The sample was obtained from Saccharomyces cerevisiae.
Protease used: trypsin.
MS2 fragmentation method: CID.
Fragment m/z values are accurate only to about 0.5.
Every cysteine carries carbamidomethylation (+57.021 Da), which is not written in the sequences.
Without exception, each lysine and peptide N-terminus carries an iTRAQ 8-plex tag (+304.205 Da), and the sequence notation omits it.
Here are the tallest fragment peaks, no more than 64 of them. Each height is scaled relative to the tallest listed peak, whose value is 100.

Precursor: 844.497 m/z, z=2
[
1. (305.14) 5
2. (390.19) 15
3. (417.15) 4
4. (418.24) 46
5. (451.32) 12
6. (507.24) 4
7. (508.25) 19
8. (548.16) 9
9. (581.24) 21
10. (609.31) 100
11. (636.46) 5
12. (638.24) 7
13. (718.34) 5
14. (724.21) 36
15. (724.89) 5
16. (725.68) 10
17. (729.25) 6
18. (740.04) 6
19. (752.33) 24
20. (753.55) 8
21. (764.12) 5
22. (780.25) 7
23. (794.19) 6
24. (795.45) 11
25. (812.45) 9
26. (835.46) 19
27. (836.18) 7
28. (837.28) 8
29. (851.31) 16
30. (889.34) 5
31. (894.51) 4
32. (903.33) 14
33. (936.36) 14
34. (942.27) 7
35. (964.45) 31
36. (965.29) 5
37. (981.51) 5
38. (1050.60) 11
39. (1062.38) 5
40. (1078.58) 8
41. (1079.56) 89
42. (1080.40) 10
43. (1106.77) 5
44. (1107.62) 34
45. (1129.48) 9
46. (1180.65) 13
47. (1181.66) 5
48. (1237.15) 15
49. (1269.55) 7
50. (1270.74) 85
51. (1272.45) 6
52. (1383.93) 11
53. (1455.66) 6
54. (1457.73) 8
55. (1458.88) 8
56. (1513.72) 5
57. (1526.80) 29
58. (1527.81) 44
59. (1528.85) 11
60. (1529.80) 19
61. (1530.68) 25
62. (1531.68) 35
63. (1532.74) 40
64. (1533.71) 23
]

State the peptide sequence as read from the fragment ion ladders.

Given a precursor m/z of 844.497 and a charge of 2+, the neutral mass equals 1686.979 Da.

With water plus a proton (19.018) as the starting point, the y ladder from the C-terminus reads:
y1 451.32: +432.30 = K(+304.21)
y2 508.25: +56.93 = G
y3 609.31: +101.06 = T
y4 724.21: +114.90 = D
y5 837.28: +113.07 = L/I
y6 936.36: +99.08 = V
y7 1050.60: +114.24 = N
y8 1107.62: +57.02 = G
y9 1270.74: +163.12 = Y
From the final y ion to the full peptide (MH+): 417.25 = L/I with the terminal +304.21

Beginning at a proton (1.007), read the b ions from the N-terminus:
b1 418.24: +417.23 = L/I with the terminal +304.21
b2 581.24: +163.00 = Y
b3 638.24: +57.00 = G
b4 752.33: +114.09 = N
b5 851.31: +98.98 = V
b6 964.45: +113.14 = L/I
b7 1079.56: +115.11 = D
b8 1180.65: +101.09 = T
Delta mass, final b ion to full peptide (MH+ minus water): 489.33 = possibly G + K(+304.21) (order not shown)

Calculated mass 1686.977 Da; matched peptide IYGNVIDTGK. These steps cannot tell L from I.

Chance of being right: 99%
Explained peaks:
ion	m/z
y1	451.32
y2	508.25
y3	609.31
y4	724.21
y5	837.28
y6	936.36
y7	1050.60
y8	1107.62
y9	1270.74
b1	418.24
b2	581.24
b3	638.24
b4	752.33
b5	851.31
b6	964.45
b7	1079.56
b8	1180.65
b7-NH3	1062.38
a1	390.19
p-H2O++	835.46
b6 M+1	965.29
b7 M+1	1080.40
b8 M+1	1181.66